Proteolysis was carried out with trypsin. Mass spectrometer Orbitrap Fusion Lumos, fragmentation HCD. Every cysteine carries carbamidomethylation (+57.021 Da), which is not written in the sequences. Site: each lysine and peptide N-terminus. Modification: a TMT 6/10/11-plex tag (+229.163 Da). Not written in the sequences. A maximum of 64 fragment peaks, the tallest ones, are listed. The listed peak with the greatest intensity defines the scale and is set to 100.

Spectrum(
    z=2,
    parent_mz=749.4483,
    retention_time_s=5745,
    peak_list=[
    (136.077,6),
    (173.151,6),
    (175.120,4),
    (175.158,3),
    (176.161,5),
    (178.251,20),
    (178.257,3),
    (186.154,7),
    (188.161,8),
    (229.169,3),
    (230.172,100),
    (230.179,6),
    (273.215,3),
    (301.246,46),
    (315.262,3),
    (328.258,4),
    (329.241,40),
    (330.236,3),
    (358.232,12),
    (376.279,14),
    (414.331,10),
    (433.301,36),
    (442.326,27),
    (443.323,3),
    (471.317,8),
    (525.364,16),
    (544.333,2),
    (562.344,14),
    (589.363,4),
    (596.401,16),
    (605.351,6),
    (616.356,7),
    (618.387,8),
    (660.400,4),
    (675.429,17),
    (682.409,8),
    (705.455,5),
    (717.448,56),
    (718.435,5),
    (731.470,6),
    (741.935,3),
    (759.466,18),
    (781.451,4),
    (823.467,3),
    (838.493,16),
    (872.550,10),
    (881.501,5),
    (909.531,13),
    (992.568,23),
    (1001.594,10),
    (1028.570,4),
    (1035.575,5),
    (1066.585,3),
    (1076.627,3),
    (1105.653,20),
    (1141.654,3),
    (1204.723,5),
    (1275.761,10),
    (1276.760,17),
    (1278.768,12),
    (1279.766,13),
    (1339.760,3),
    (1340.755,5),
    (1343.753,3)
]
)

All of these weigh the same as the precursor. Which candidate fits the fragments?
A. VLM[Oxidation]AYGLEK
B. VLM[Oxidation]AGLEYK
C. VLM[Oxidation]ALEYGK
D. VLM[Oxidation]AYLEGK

It is D, VLM[Oxidation]AYLEGK. Matching the b and y ions to the spectrum gives 9 for A, 8 for B, 8 for C and 11 for D.

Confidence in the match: 99%
Peak annotations: [(376.279, "y1"), (433.301, "y2"), (562.344, "y3"), (675.429, "y4"), (838.493, "y5"), (909.531, "y6"), (329.241, "b1"), (442.326, "b2"), (589.363, "b3"), (660.400, "b4"), (823.467, "b5"), (544.333, "y3-H2O"), (992.568, "y7-CH4SO"), (1105.653, "y8-CH4SO"), (525.364, "b3-CH4SO"), (596.401, "b4-CH4SO"), (759.466, "b5-CH4SO"), (872.550, "b6-CH4SO"), (1001.594, "b7-CH4SO"), (301.246, "a1"), (414.331, "a2"), (717.448, "p-CH4SO++"), (136.077, "imm Y"), (230.172, "intact tag")]